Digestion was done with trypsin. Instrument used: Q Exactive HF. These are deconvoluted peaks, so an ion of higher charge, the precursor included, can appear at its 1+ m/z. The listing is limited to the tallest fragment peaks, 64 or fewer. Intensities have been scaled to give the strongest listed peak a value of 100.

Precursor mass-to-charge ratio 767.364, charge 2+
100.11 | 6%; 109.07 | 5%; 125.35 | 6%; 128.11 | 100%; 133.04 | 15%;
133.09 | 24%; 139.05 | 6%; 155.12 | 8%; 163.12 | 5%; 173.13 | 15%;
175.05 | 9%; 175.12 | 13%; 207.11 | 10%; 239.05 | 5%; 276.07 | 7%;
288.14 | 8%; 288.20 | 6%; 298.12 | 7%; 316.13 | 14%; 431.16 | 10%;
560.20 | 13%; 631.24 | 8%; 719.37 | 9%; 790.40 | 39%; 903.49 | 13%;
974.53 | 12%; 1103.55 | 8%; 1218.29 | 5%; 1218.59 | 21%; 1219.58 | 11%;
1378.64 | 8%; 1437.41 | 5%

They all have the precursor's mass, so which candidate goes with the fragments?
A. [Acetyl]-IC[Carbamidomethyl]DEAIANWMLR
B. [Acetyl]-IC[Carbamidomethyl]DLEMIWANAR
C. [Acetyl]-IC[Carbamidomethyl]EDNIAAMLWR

Result: A, [Acetyl]-IC[Carbamidomethyl]DEAIANWMLR.

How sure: good
Explained peaks:
175.12 → y1 +R
288.20 → y2 +L
719.37 → y5 +NWM
790.40 → y6 +A
903.49 → y7 +I
974.53 → y8 +A
1103.55 → y9 +E
1218.59 → y10 +D
1378.64 → y11 +C[Carbamidomethyl]
316.13 → b2 +[Acetyl]-IC[Carbamidomethyl]
431.16 → b3 +D
560.20 → b4 +E
631.24 → b5 +A
298.12 → b2-H2O
128.11 → a1
288.14 → a2
276.07 → int. C[Carbamidomethyl]D
133.04 → imm(C(cam))